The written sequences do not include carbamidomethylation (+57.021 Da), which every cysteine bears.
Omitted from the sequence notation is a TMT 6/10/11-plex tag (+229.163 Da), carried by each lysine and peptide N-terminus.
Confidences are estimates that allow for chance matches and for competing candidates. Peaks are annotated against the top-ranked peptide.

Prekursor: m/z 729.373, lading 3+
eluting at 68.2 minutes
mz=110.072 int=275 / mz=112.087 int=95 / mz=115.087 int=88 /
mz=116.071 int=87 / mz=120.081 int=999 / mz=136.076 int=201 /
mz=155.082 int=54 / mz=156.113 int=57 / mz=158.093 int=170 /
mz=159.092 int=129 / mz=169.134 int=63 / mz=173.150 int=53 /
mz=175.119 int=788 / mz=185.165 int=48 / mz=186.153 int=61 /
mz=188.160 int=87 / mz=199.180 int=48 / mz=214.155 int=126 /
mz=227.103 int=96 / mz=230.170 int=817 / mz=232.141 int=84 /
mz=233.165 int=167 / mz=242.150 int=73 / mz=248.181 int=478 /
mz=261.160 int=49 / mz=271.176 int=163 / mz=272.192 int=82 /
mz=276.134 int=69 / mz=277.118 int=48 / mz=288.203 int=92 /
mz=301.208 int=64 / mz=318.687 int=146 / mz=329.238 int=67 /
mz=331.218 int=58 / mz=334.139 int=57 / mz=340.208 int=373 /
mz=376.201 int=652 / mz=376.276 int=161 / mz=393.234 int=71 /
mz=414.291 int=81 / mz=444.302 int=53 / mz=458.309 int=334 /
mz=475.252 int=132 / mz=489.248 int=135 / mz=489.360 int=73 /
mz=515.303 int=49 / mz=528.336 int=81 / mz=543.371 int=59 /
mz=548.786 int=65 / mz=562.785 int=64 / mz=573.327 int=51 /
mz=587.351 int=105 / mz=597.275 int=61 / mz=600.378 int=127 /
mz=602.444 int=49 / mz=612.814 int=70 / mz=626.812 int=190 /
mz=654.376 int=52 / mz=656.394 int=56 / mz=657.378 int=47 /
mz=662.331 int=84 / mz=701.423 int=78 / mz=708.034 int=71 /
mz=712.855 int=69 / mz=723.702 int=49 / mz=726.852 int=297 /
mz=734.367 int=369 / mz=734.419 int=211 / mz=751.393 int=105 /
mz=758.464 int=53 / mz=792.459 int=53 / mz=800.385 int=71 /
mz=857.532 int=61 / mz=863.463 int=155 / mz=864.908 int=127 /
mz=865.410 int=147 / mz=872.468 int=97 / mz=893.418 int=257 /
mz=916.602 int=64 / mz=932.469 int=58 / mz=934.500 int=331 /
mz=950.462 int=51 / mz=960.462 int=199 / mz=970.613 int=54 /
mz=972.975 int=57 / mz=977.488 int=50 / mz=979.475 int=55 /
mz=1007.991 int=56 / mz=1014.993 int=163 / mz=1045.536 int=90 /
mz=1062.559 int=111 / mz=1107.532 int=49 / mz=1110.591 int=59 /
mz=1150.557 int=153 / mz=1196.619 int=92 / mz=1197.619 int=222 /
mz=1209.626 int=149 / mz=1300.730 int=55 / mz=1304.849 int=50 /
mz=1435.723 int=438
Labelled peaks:
  175.119 y1 +R
  288.203 y2 +L
  458.309 y4 +GL
  587.351 y5 +E
  734.419 y6 +F
  863.463 y7 +E
  934.500 y8 +A
  1062.559 y9 +Q
  1209.626 y10 +F
  1435.723 y12 +PE
  393.234 b1 +Y
  318.687 b3²⁺ +SR
  751.393 b4 +D
  376.201 b4²⁺
  977.488 b6 +PE
  489.248 b6²⁺
  562.785 b7²⁺ +F
  626.812 b8²⁺ +Q
  662.331 b9²⁺ +A
  726.852 b10²⁺ +E
  800.385 b11²⁺ +F
  864.908 b12²⁺ +E
  893.418 b13²⁺ +G
  158.093 y1-NH3
  271.176 y2-NH3
  1045.536 y9-NH3
  734.367 b4-NH3
  960.462 b6-NH3
  1107.532 b7-NH3
  723.702 p-NH3³⁺
  227.103 int PE
  276.134 int FQ
  277.118 int EF
  334.139 int FEG
  112.087 imm R-NH3
  120.081 imm F
  136.076 imm Y
  230.170 whole tag
  865.410 b12²⁺ iso1
Candidate: YSRDPEFQAEFEGLLR
Match confidence: 99%
Could also be: n/a
PTMs: only the fixed ones; Elemental formula: C96[13C]4H149N24[15N]O30; Intensity explained: 60%; Bonds covered: 13 of 15; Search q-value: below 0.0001; Organism: Synechococcus elongatus; Residues whose order the peaks leave open: S2-R3, P5-E6
Likely also present: TIVSQVILK [z=2] - y1 376.276, b2 444.302, y2 489.360, b3 543.371, y3 602.444, b5 758.464, b6 857.532, y6 916.602, b7 970.613

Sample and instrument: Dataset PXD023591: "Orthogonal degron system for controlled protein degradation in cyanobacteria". Origin (species): Synechococcus elongatus PCC 7942 = FACHB-805. Protein digestion was performed with trypsin.